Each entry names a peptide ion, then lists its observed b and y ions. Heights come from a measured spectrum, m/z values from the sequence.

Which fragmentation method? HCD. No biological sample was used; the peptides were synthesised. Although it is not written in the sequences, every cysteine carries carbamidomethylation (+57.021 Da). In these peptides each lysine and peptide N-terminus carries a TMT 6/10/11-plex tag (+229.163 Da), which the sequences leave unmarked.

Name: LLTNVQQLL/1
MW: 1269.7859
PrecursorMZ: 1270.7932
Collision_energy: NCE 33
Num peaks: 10
245.186 1 y2
343.254 44 b1
373.245 1 y3
456.338 51 b2
557.386 42 b3
671.429 100 b4
770.497 81 b5
898.556 71 b6
1026.615 65 b7
1139.699 33 b8

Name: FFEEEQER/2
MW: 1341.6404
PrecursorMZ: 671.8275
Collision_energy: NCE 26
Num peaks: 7
175.119 100 y1
304.162 7 y2
377.239 55 b1
432.220 47 y3
524.307 30 b2
561.263 43 y4
653.350 61 b3

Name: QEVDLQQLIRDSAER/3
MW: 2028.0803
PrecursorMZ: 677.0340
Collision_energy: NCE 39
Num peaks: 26
175.119 100 y1
304.162 3 y2
358.229 22 b1
367.183 1 y6^2
375.199 4 y3
423.725 3 y7^2
462.231 55 y4
480.267 3 y8^2
487.271 31 b2
544.296 1 y9^2
577.258 13 y5
586.340 13 b3
608.326 1 y10^2
664.868 49 y11^2
701.367 66 b4
722.381 3 y12^2
726.922 1 b10^2
771.915 6 y13^2
784.436 10 b11^2
814.451 15 b5
827.952 4 b12^2
836.437 6 y14^2
863.470 3 b13^2
927.992 12 b14^2
942.509 13 b6
1070.568 7 b7

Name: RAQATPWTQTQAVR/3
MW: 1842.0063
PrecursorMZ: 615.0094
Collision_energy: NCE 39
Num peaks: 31
175.119 70 y1
193.639 14 b1^2
229.158 6 b2^2
274.187 12 y2
293.187 28 b3^2
328.706 22 b4^2
345.224 19 y3
379.230 49 b5^2
386.271 11 b1
402.222 2 y7^2
427.756 31 b6^2
457.308 15 b2
473.283 24 y4
520.796 33 b7^2
543.788 5 y9^2
571.319 22 b8^2
574.331 56 y5
585.367 12 b3
635.349 19 b9^2
656.404 13 b4
685.873 8 b10^2
702.389 52 y6
749.902 8 b11^2
757.452 30 b5
785.420 13 b12^2
803.437 100 y7
989.516 34 y8
1040.584 5 b7
1086.569 40 y9
1141.632 3 b8
1187.617 2 y10

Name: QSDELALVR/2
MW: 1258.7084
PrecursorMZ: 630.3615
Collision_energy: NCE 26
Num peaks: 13
175.119 64 y1
274.187 4 y2
358.229 33 b1
560.288 90 b3
571.393 33 y5
689.330 34 b4
700.435 100 y6
802.414 12 b5
815.462 5 y7
873.452 35 b6
902.494 32 y8
986.536 47 b7
1085.604 44 b8

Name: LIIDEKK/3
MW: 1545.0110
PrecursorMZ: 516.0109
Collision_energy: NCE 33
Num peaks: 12
343.254 20 b1
367.270 13 y2^2
376.276 8 y1
431.792 100 y3^2
456.338 13 b2
489.305 8 y4^2
545.847 19 y5^2
569.422 4 b3
585.879 5 b6^2
602.389 40 y6^2
684.449 36 b4
813.492 4 b5

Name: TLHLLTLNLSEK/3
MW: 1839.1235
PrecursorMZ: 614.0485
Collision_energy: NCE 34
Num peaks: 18
291.184 75 b3^2
347.726 83 b4^2
376.276 42 y1
404.268 42 b5^2
444.302 17 b2
454.792 50 b6^2
505.318 42 y2
511.334 8 b7^2
568.355 50 b8^2
581.361 58 b3
592.350 100 y3
624.898 17 b9^2
694.445 25 b4
705.434 33 y4
807.529 17 b5
819.477 42 y5
932.561 17 y6
1033.609 17 y7

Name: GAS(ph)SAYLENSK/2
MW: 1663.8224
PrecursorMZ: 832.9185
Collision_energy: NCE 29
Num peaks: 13
287.192 46 b1
358.229 53 b2
376.276 100 y1
463.308 77 y2
525.227 17 b3
577.351 88 y3
683.296 31 b5
706.393 71 y4
819.477 62 y5
982.541 70 y6
1053.578 29 y7
1088.486 15 b8
1140.610 93 y8

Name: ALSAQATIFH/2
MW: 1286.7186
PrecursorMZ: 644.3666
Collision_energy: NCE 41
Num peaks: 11
156.077 100 y1
301.207 17 b1
303.145 25 y2
414.291 17 b2
416.229 1 y3
501.323 21 b3
572.361 25 b4
700.419 29 b5
771.456 22 b6
872.504 17 b7
985.588 1 b8

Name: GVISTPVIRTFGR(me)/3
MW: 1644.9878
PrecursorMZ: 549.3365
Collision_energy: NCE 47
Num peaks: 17
189.135 34 y1
246.156 14 y2
287.192 35 b1
325.690 1 y5^2
382.232 2 y6^2
386.260 100 b2
393.224 12 y3
494.272 26 y4
499.344 54 b3
530.817 1 y9^2
574.333 5 y10^2
586.376 41 b4
630.875 4 y11^2
687.424 28 b5
784.477 1 b6
883.545 4 b7
959.578 2 y8

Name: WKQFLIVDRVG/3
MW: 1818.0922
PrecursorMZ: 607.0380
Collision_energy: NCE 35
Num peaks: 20
175.108 8 y2
331.209 89 y3
387.257 29 b2^2
416.250 17 b1
446.236 9 y4
451.287 45 b3^2
524.821 68 b4^2
545.304 18 y5
581.363 100 b5^2
637.905 82 b6^2
658.388 31 y6
687.439 25 b7^2
702.432 35 y10^2
744.953 69 b8^2
771.472 26 y7
773.507 5 b2
901.566 2 b3
918.541 15 y8
1046.599 12 y9
1048.634 2 b4

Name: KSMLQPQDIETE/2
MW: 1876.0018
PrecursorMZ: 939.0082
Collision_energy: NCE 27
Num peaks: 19
148.060 2 y1
249.108 5 y2
378.151 1 y3
572.352 2 b6^2
587.428 4 b1
636.381 14 b7^2
674.460 2 b2
693.894 100 b8^2
750.436 41 b9^2
805.501 4 b3
814.958 64 b10^2
831.373 21 y7
865.482 21 b11^2
918.585 11 b4
959.432 1 y8
1046.643 42 b5
1271.755 2 b7
1386.781 3 b8
1499.866 1 b9

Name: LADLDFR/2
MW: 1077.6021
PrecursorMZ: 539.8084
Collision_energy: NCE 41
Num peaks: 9
175.119 27 y1
322.187 100 y2
343.254 12 b1
414.291 7 b2
529.318 35 b3
550.298 7 y4
642.402 6 b4
736.362 3 y6
757.429 28 b5

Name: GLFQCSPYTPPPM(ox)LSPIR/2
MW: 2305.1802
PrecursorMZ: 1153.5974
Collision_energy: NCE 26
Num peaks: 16
175.119 17 y1
287.192 10 b1
385.256 18 y3
400.276 31 b2
472.288 7 y4
547.344 30 b3
675.403 35 b4
829.460 6 y7
835.433 34 b5
922.465 62 b6
926.513 12 y8
1023.566 100 y9
1124.613 12 y10
1182.582 17 b8
1283.629 87 b9
1384.729 19 y12